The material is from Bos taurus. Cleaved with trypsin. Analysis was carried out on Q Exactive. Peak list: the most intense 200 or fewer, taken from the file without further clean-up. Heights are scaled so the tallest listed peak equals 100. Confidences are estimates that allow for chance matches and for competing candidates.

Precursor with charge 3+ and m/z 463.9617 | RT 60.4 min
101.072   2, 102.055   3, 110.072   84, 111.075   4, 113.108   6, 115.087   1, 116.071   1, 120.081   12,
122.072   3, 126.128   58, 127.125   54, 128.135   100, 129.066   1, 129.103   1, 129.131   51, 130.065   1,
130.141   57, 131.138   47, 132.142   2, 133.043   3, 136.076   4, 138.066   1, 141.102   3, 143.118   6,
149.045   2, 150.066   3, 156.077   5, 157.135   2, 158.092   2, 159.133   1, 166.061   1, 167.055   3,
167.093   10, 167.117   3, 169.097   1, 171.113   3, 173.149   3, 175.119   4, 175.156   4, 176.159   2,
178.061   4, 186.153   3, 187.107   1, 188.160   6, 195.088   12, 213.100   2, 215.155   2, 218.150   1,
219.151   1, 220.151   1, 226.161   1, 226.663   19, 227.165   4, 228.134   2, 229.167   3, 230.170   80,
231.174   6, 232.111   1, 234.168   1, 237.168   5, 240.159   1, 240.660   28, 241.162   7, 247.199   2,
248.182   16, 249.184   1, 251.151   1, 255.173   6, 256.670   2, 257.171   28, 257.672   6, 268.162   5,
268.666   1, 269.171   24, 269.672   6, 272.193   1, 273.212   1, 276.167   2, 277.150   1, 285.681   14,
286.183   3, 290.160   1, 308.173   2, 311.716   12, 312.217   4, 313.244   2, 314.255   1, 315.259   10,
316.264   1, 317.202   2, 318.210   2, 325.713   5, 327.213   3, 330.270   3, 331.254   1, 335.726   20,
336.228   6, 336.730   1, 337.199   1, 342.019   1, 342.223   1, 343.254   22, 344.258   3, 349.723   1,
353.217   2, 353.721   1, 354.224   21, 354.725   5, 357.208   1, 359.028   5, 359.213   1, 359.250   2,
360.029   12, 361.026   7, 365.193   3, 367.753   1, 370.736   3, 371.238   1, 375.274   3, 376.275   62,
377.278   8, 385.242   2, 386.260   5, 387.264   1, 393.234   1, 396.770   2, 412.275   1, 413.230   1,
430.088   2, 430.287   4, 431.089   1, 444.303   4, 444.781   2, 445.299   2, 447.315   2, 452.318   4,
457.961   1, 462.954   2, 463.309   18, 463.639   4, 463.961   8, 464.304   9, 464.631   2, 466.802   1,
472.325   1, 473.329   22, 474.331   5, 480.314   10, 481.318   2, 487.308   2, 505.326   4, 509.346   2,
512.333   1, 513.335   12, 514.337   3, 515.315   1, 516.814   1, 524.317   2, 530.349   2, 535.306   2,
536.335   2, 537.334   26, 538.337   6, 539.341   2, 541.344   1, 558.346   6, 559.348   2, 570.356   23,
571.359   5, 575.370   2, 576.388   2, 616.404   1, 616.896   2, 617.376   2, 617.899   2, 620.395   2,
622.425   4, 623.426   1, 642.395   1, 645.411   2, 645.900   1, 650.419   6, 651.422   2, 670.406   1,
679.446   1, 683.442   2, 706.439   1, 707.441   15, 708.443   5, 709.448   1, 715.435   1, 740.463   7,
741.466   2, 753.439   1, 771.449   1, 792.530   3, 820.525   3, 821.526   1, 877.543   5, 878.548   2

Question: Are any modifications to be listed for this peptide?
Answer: Yes, this peptide carries a TMT 6/10/11-plex tag on the N-terminus and a TMT 6/10/11-plex tag on K9.

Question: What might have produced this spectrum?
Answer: [TMT6plex]-LHGLGLGHK[TMT6plex] (99%)

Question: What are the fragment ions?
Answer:
110.072,imm. H
111.075,imm. H isotope
126.128,tag reporter
127.125,tag reporter
128.135,tag reporter
129.131,tag reporter
130.141,tag reporter
131.138,tag reporter
132.142,tag reporter isotope
143.118,GL-CO internal
167.093,HG-CO internal
171.113,GL internal
195.088,HG internal
228.134,GLG internal
230.170,tag ion
231.174,tag ion isotope
240.660,b2++
241.162,b2++ isotope
257.171,y2++
257.672,y2++ isotope
269.171,b3++
269.672,b3++ isotope
285.681,y3++
286.183,y3++ isotope
308.173,HGL internal
315.259,a1
316.264,a1 isotope
325.713,b4++
342.223,y4++
343.254,b1
344.258,b1 isotope
354.224,b5++
354.725,b5++ isotope
359.250,y1-NH3
365.193,HGLG internal
370.736,y5++
371.238,y5++ isotope
376.275,y1
377.278,y1 isotope
452.318,a2
457.961,parent-H2O+++
463.961,parent+++
480.314,b2
481.318,b2 isotope
513.335,y2
514.337,y2 isotope
524.317,y8++
537.334,b3
538.337,b3 isotope
539.341,b3 2nd isotope
570.356,y3
571.359,y3 isotope
622.425,a4
623.426,a4 isotope
650.419,b4
651.422,b4 isotope
679.446,a5
683.442,y4
707.441,b5
708.443,b5 isotope
709.448,b5 2nd isotope
740.463,y5
741.466,y5 isotope
792.530,a6
820.525,b6
821.526,b6 isotope
877.543,b7
878.548,b7 isotope

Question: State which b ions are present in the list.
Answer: b1, b2, b3, b4, b5, b6 and b7.

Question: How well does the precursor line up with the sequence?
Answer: Calc. m/z 463.9625, error -1.8 ppm.

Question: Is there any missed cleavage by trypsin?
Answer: It has none.

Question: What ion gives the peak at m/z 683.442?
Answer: m/z 683.442 is labelled y4, which refers to the last 4 residues (LGHK), charge 1+.